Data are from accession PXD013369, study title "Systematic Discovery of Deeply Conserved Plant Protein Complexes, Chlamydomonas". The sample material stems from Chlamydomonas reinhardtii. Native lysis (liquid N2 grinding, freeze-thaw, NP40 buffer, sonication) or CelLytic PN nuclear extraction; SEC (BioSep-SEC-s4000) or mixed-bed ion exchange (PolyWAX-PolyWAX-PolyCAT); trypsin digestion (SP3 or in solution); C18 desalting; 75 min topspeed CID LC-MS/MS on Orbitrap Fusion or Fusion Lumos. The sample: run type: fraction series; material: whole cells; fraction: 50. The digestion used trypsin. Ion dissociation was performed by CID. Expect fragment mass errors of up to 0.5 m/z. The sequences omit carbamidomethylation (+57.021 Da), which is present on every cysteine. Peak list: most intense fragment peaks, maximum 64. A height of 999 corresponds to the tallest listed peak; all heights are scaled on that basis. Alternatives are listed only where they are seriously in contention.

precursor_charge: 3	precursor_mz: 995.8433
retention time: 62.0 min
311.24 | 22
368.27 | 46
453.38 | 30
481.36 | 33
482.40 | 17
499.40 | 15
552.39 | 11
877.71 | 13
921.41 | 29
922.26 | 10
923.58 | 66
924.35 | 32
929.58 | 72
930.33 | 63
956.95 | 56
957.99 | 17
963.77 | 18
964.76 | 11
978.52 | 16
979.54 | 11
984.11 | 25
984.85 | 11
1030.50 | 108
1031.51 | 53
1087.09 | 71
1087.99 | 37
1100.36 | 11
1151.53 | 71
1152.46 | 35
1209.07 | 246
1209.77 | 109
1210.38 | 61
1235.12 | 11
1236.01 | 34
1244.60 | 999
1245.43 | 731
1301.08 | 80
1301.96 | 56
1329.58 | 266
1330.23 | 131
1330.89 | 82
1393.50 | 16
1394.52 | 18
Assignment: EAQGIADEIFASFIAQESDKVELVFTK, 0.90
Modifications: none
Molecular formula: C135H209N31O45
Theoretical neutral mass: 2984.5019 Da
Precursor error: +2.1 ppm
Explained intensity: 51%
Bonds covered: 8 of 26
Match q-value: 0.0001
Neutral mass: 2984.508 Da
Peak identities:
311.24 | 22 b3-H2O
368.27 | 46 b4-H2O
453.38 | 30 n/a
481.36 | 33 b5-H2O
482.40 | 17 n/a
499.40 | 15 n/a
552.39 | 11 n/a
877.71 | 13 n/a
921.41 | 29 y16(2+)
922.26 | 10 n/a
923.58 | 66 n/a
924.35 | 32 n/a
929.58 | 72 n/a
930.33 | 63 n/a
956.95 | 56 y17(2+)
957.99 | 17 n/a
963.77 | 18 n/a
964.76 | 11 n/a
978.52 | 16 n/a
979.54 | 11 n/a
984.11 | 25 n/a
984.85 | 11 n/a
1030.50 | 108 y18(2+)
1031.51 | 53 n/a
1087.09 | 71 n/a
1087.99 | 37 n/a
1100.36 | 11 n/a
1151.53 | 71 y20(2+)
1152.46 | 35 n/a
1209.07 | 246 y21(2+)
1209.77 | 109 n/a
1210.38 | 61 n/a
1235.12 | 11 n/a
1236.01 | 34 n/a
1244.60 | 999 y22(2+)
1245.43 | 731 n/a
1301.08 | 80 y23(2+)
1301.96 | 56 n/a
1329.58 | 266 y24(2+)
1330.23 | 131 n/a
1330.89 | 82 n/a
1393.50 | 16 n/a
1394.52 | 18 n/a